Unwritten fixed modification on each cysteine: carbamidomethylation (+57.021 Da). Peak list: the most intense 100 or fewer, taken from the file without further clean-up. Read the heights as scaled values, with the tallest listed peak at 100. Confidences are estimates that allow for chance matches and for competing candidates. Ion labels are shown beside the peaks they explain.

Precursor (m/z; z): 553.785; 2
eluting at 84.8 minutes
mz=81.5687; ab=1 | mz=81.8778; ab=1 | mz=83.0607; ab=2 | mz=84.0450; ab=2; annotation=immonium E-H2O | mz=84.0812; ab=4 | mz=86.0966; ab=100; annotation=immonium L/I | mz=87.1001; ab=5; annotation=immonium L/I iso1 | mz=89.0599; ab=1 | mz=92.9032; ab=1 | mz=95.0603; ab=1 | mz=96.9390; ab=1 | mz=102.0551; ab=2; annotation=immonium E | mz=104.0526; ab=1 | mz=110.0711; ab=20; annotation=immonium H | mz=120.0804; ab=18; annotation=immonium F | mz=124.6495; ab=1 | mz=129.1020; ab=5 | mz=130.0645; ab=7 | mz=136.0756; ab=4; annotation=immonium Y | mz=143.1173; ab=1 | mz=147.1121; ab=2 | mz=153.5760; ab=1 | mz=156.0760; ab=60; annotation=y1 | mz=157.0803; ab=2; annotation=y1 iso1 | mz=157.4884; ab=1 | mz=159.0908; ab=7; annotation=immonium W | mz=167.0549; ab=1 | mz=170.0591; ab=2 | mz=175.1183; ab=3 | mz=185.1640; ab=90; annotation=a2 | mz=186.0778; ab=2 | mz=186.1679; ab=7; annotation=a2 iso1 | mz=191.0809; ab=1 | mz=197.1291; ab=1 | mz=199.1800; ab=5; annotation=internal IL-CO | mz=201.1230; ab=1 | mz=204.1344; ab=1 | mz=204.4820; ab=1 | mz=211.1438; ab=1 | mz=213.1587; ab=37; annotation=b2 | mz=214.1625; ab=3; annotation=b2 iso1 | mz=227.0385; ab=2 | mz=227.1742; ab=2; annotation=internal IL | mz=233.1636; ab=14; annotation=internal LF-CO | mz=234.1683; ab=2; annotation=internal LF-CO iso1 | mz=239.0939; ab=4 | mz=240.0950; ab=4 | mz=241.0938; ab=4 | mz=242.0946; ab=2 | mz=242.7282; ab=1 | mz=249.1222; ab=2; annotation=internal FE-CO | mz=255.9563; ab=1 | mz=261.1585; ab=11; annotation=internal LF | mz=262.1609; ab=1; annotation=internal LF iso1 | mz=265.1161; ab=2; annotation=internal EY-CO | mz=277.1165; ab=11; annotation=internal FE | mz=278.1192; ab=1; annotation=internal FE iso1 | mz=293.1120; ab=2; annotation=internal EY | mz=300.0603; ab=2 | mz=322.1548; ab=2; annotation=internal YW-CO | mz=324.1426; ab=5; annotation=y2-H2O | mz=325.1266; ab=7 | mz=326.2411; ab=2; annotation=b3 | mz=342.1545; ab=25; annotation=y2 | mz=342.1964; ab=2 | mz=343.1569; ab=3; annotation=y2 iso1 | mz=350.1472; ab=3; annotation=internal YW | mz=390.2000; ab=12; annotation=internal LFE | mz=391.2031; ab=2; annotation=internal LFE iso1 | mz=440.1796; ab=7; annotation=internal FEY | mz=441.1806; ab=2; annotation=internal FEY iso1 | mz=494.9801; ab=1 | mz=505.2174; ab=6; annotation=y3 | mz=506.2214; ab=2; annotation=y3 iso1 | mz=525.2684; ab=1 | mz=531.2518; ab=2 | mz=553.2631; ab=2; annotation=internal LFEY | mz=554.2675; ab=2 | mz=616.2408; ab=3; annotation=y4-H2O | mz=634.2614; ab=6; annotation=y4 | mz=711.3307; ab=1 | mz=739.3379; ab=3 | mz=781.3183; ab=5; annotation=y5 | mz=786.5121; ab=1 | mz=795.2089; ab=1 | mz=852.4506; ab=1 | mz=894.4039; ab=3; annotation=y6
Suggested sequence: VILFEYWH - 99%
Calculated monoisotopic mass: 1105.5597 Da
Protein: Putative monohem cytochrome c (NITMOv2_3641, A0A0K2GGE8)
Taxon: Nitrospira moscoviensis
Peptide ends: one end was not made by the enzyme
Order taken from the database: V1-I2

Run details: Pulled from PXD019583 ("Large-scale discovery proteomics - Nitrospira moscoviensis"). Organism(s): Nitrospira moscoviensis. Sample conditions: run type: fraction series; strain: M-1; genome: NZ_CP011801.1; material: cells; medium: NOB mineral salts medium with nitrite; setting: membrane bioreactor, steady state; extract: soluble protein fraction, high pH reversed-phase fractionated; fraction: high pH fraction 8. Proteins were digested with trypsin. The mass spectrometer was Q Exactive.